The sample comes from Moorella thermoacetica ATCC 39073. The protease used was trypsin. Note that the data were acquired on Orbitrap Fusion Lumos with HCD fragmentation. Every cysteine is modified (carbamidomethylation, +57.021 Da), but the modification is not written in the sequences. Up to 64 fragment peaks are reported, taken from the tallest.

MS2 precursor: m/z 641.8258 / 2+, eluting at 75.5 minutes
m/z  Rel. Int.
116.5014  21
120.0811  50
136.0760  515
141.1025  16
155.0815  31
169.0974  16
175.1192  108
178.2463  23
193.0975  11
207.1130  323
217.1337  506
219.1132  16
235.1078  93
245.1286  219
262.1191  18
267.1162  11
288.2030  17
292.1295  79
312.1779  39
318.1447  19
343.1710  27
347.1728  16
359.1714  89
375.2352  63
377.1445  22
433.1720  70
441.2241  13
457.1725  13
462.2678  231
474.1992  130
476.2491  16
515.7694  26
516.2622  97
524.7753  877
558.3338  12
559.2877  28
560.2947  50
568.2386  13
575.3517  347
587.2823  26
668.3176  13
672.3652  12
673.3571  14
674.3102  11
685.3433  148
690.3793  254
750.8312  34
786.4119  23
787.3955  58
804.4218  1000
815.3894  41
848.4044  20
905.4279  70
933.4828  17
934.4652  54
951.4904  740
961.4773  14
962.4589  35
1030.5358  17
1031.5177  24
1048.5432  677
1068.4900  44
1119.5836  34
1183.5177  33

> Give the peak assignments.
{"120.0811": "imm(F)", "136.0760": "imm(Y)", "141.1025": "internal AP-CO", "169.0974": "internal AP", "175.1192": "y(1)", "207.1130": "a(2)", "217.1337": "internal PF-CO", "235.1078": "b(2)", "245.1286": "internal PF", "262.1191": "internal FN", "288.2030": "y(2)", "359.1714": "internal PFN", "375.2352": "y(3)", "377.1445": "internal FND", "462.2678": "y(4)", "474.1992": "internal PFND", "476.2491": "y(8)^2+", "515.7694": "y(9)-H2O^2+", "516.2622": "y(9)-NH3^2+", "524.7753": "y(9)^2+", "560.2947": "y(10)^2+", "575.3517": "y(5)", "587.2823": "internal PFNDL", "672.3652": "y(6)-H2O", "673.3571": "y(6)-NH3", "674.3102": "internal PFNDLS", "690.3793": "y(6)", "786.4119": "y(7)-H2O", "787.3955": "y(7)-NH3", "804.4218": "y(7)", "933.4828": "y(8)-H2O", "934.4652": "y(8)-NH3", "951.4904": "y(8)", "1030.5358": "y(9)-H2O", "1031.5177": "y(9)-NH3", "1048.5432": "y(9)", "1119.5836": "y(10)"}

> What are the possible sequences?
YAPFNDLSSLR [very high, 99%]
Looks chimeric with: AGYMPGYDYGYPFEHR, charge 3, m/z 641.61; its peaks: b(3) 292.1295, y(2) 312.1779, y(3) 441.2241, y(5) 685.3433, y(6) 848.4044, y(7) 905.4279, y(8) 1068.4900, y(9) 1183.5177